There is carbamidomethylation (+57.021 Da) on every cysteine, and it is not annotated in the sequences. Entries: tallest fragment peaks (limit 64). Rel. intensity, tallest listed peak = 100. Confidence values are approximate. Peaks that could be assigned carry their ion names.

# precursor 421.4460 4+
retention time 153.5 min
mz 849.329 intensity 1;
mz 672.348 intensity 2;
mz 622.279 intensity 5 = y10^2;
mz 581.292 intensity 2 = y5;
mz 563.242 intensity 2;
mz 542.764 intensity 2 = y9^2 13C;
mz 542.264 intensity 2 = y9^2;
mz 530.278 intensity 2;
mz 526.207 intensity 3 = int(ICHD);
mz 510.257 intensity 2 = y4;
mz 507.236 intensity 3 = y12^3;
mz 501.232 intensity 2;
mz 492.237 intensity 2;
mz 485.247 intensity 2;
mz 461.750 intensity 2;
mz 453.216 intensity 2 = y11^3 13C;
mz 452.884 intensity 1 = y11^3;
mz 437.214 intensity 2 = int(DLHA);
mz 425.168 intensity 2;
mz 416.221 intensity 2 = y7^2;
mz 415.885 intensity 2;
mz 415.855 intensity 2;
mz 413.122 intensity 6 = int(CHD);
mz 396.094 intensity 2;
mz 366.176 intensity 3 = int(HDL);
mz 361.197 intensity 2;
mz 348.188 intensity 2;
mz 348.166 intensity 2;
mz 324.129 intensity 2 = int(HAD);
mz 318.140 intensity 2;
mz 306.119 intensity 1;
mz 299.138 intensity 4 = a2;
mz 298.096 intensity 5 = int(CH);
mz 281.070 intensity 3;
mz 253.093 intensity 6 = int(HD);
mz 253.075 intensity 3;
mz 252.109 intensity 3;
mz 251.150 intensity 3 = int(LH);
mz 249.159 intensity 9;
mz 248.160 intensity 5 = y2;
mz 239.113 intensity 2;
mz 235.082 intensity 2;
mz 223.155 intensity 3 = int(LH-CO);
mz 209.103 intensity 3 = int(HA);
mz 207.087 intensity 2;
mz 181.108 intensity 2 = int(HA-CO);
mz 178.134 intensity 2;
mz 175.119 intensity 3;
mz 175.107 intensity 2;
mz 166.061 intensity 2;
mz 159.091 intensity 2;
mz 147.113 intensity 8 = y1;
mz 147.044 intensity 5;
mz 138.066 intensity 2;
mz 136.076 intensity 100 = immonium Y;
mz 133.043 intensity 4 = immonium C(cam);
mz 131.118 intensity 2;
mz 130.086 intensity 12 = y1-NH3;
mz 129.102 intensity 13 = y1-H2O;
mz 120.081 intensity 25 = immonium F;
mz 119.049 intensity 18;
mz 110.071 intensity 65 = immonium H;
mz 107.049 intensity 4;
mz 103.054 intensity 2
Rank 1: YYICHDLHADFTK
Certainty: very strong
Monoisotopic mass: 1681.7559 Da
Matched intensity: 75%
Backbone bonds with an ion: 9 of 12
Protein match: phosphoglucomutase (alpha-D-glucose-1,6-bisphosphate-dependent) (Bm13746, A0A1I9G399)
Position in protein: 165-177
Protein's organism: Brugia malayi
Precursor neutral mass: 1681.755 Da
Order not shown by the fragments: H5-D6, L7-H8, D10-F11

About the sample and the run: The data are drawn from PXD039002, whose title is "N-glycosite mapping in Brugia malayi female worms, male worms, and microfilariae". This sample is of Brugia malayi origin. The sample: material: whole worms; time: adult male; treatment: PNGase F deglycosylation in 18O water; extract: total tryptic peptides (no enrichment). enzyme=trypsin. Which instrument? Q Exactive.